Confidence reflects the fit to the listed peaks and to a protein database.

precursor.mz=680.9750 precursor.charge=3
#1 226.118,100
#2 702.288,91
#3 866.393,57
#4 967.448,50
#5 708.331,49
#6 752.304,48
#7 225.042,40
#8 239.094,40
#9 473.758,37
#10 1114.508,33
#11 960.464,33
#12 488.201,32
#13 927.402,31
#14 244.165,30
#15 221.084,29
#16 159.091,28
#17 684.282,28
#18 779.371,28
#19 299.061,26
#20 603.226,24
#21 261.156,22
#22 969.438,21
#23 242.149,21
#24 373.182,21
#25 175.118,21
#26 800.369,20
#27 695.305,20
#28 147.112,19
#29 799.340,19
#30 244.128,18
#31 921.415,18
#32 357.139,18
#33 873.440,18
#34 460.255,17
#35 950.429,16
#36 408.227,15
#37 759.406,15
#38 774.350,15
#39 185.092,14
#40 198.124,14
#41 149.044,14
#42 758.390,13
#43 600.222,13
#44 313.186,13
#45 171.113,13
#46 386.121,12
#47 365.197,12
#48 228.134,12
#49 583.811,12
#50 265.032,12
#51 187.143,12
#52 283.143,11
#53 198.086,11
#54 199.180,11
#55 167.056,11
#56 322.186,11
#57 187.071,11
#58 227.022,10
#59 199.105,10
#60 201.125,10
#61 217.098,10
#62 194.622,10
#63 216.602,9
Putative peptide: DKEDDVPQFTSAGENFNK
Chance of being right: 99%
Mods: none
Elemental formula: C87H129N23O34
Calculated mass: 2039.9072 Da
Error: -2.0 ppm
Intensity explained: 44%
Backbone bonds with an ion: 13 of 17
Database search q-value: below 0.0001
Taxon: Canis lupus
Order not shown by the fragments: D1-K2, E3-D4, G13-N15
Labelled peaks:
#1 226.118,100 b2-H2O
#2 702.288,91 b6
#3 866.393,57 y8
#4 967.448,50 y9
#5 708.331,49 y6
#6 752.304,48 unassigned
#7 225.042,40 unassigned
#8 239.094,40 unassigned
#9 473.758,37 unassigned
#10 1114.508,33 y10
#11 960.464,33 unassigned
#12 488.201,32 b4
#13 927.402,31 b8
#14 244.165,30 unassigned
#15 221.084,29 unassigned
#16 159.091,28 unassigned
#17 684.282,28 b6-H2O
#18 779.371,28 y7
#19 299.061,26 unassigned
#20 603.226,24 b5
#21 261.156,22 y2
#22 969.438,21 unassigned
#23 242.149,21 unassigned
#24 373.182,21 unassigned
#25 175.118,21 unassigned
#26 800.369,20 unassigned
#27 695.305,20 unassigned
#28 147.112,19 y1
#29 799.340,19 b7
#30 244.128,18 b2
#31 921.415,18 unassigned
#32 357.139,18 unassigned
#33 873.440,18 unassigned
#34 460.255,17 unassigned
#35 950.429,16 y9-NH3
#36 408.227,15 y3
#37 759.406,15 unassigned
#38 774.350,15 unassigned
#39 185.092,14 unassigned
#40 198.124,14 unassigned
#41 149.044,14 unassigned
#42 758.390,13 unassigned
#43 600.222,13 unassigned
#44 313.186,13 unassigned
#45 171.113,13 unassigned
#46 386.121,12 unassigned
#47 365.197,12 unassigned
#48 228.134,12 unassigned
#49 583.811,12 unassigned
#50 265.032,12 unassigned
#51 187.143,12 unassigned
#52 283.143,11 unassigned
#53 198.086,11 unassigned
#54 199.180,11 unassigned
#55 167.056,11 unassigned
#56 322.186,11 unassigned
#57 187.071,11 GE internal
#58 227.022,10 unassigned
#59 199.105,10 unassigned
#60 201.125,10 unassigned
#61 217.098,10 unassigned
#62 194.622,10 unassigned
#63 216.602,9 unassigned

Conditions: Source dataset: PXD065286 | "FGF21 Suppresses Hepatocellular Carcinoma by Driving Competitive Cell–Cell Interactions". This sample is of Canis lupus familiaris origin. Experimental condition: strain: MDCK; material: cells; genotype: FLAG-tagged ASK1 stable expression with tetracycline-inducible Scrib shRNA; extract: biotin switch, anti-FLAG immunoprecipitation of ASK1, trypsin digest. Peptides were generated by digestion with trypsin. MS instrument: Q Exactive.